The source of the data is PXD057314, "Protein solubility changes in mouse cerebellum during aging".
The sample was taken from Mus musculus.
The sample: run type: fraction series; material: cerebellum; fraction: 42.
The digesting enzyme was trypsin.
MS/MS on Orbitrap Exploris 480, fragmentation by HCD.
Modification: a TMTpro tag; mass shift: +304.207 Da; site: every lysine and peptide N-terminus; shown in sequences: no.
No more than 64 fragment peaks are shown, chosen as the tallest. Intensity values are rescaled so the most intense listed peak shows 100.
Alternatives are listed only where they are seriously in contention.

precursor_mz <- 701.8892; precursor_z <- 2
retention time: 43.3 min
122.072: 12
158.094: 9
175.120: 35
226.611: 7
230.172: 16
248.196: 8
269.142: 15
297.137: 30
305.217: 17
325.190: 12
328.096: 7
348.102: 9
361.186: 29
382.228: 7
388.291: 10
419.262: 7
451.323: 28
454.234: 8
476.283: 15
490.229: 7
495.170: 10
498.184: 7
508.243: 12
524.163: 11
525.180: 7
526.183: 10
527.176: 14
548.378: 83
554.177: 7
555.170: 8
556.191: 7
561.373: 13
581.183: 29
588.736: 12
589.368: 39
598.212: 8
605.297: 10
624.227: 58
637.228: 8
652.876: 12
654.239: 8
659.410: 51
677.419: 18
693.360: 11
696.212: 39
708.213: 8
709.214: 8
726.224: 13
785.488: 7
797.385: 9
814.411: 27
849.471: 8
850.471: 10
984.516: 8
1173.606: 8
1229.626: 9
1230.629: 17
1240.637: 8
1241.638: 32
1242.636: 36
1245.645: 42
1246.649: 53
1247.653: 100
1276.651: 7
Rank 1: NGLPVQEGER
ID confidence: almost certain, 99%
PTMs: only the fixed ones
Theoretical neutral mass: 1401.7537 Da
Precursor error: +7.2 ppm
Share of listed intensity explained: 19%
Taxon: Mus musculus
Measured neutral mass: 1401.764 Da
Assignments:
122.072: 12 [none]
158.094: 9 [y(1)-17]
175.120: 35 [y(1)]
226.611: 7 [none]
230.172: 16 [none]
248.196: 8 [none]
269.142: 15 [none]
297.137: 30 [none]
305.217: 17 [intact tag]
325.190: 12 [none]
328.096: 7 [none]
348.102: 9 [none]
361.186: 29 [y(3)]
382.228: 7 [none]
388.291: 10 [none]
419.262: 7 [b(1)]
451.323: 28 [none]
454.234: 8 [none]
476.283: 15 [b(2)]
490.229: 7 [y(4)]
495.170: 10 [none]
498.184: 7 [none]
508.243: 12 [none]
524.163: 11 [none]
525.180: 7 [none]
526.183: 10 [none]
527.176: 14 [none]
548.378: 83 [none]
554.177: 7 [none]
555.170: 8 [none]
556.191: 7 [none]
561.373: 13 [a(3)]
581.183: 29 [none]
588.736: 12 [none]
589.368: 39 [b(3)]
598.212: 8 [none]
605.297: 10 [none]
624.227: 58 [none]
637.228: 8 [none]
652.876: 12 [none]
654.239: 8 [none]
659.410: 51 [none]
677.419: 18 [none]
693.360: 11 [none]
696.212: 39 [none]
708.213: 8 [none]
709.214: 8 [none]
726.224: 13 [none]
785.488: 7 [b(5)]
797.385: 9 [y(7)-17]
814.411: 27 [y(7)]
849.471: 8 [none]
850.471: 10 [none]
984.516: 8 [y(9)]
1173.606: 8 [none]
1229.626: 9 [none]
1230.629: 17 [none]
1240.637: 8 [none]
1241.638: 32 [none]
1242.636: 36 [none]
1245.645: 42 [none]
1246.649: 53 [none]
1247.653: 100 [none]
1276.651: 7 [none]